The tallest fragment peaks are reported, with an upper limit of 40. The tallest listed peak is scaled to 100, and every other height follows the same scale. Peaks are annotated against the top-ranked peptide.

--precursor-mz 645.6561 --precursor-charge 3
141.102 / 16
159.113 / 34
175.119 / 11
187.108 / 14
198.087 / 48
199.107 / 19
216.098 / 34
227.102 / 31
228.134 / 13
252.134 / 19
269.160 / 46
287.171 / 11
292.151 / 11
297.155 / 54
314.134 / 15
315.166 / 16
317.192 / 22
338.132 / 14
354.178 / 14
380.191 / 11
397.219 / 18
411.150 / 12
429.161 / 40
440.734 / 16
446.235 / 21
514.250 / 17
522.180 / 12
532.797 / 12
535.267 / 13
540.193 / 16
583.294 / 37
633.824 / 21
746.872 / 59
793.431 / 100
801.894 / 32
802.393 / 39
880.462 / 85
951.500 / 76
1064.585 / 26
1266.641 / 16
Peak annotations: y1 +R (175.119); y3 +AA (317.192); y4 +E (446.235); y5 +H (583.294); y5^2+ (292.151); y7 +PI (793.431); y7^2+ (397.219); y8 +S (880.462); y8^2+ (440.734); y9 +A (951.500); y10 +L (1064.585); y10^2+ (532.797); y12 +SD (1266.641); y12^2+ (633.824); y14^2+ +PE (746.872); b3 +GAS (216.098); b4 +V (315.166); y15-H2O^2+ (801.894); y15-NH3^2+ (802.393); b3-H2O (198.087); b4-H2O (297.155); a4 (287.171); internal SV-CO (159.113); internal SV (187.108); internal PE-CO (199.107); internal PE (227.102); internal VQ (228.134); internal PES (314.134); internal IHE (380.191); internal PESD (429.161)
Ranking:
#1 GASVQPESDLASPIHEAAR, very high, 99%
Modified residues: none | Elemental formula: C81H131N25O30 | Calculated monoisotopic mass: 1933.9494 Da | Mass error: -1.5 ppm | Matched intensity: 84% | Species: Homo sapiens | Precursor neutral mass: 1933.946 Da

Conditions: Material from Homo sapiens was analysed. Fragmentation was done with HCD.